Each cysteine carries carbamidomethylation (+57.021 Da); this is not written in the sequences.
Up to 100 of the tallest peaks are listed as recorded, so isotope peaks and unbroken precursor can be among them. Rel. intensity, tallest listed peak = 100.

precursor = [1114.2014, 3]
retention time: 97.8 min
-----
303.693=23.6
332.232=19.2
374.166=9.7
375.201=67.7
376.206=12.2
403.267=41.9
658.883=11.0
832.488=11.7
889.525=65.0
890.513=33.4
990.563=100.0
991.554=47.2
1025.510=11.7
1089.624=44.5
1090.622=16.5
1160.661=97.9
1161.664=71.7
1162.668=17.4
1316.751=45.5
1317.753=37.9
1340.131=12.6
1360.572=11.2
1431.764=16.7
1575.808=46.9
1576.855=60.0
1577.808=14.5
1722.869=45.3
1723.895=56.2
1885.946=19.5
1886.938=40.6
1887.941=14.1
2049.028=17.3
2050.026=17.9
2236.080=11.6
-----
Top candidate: NIFATDSQNNWYYFGSDGVAVTGSQTIAGKK picked at isotope +1 [0.75] or DIFATDSQNNWYYFGSDGVAVTGSQTIAGKK [0.15]
The evidence is split between these peptides.
Neutral mass: 3339.582 Da (M+1 peak)
Peaks accounted for (first sequence):
m/z 332.232: y3
m/z 374.166: int(TGSQ)
m/z 375.201: b3
m/z 376.206: b3 isotope
m/z 403.267: y4
m/z 658.883: y14++
m/z 832.488: y8
m/z 889.525: y9
m/z 990.563: y10
m/z 1089.624: y11
m/z 1090.622: y11 isotope
m/z 1160.661: y12
m/z 1161.664: y12 isotope
m/z 1162.668: y12 2nd isotope
m/z 1316.751: y14
m/z 1317.753: y14 isotope
m/z 1431.764: y15
m/z 1575.808: y17
m/z 1722.869: y18
m/z 1885.946: y19
m/z 1886.938: y19 isotope
m/z 1887.941: y19 2nd isotope
m/z 2049.028: y20
m/z 2050.026: y20 isotope

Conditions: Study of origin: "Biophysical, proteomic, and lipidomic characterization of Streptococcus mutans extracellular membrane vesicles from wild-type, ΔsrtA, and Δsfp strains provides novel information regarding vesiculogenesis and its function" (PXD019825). The biological source of the sample is Streptococcus mutans serotype C. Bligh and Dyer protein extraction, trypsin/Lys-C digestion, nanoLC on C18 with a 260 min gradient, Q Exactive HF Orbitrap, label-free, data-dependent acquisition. Recorded for this sample: material: cytoplasmic membrane; medium: Terleckyj defined medium; genotype: srtA deletion. Digestion of the proteins employed trypsin. Tandem mass spectra were obtained on Q Exactive HF.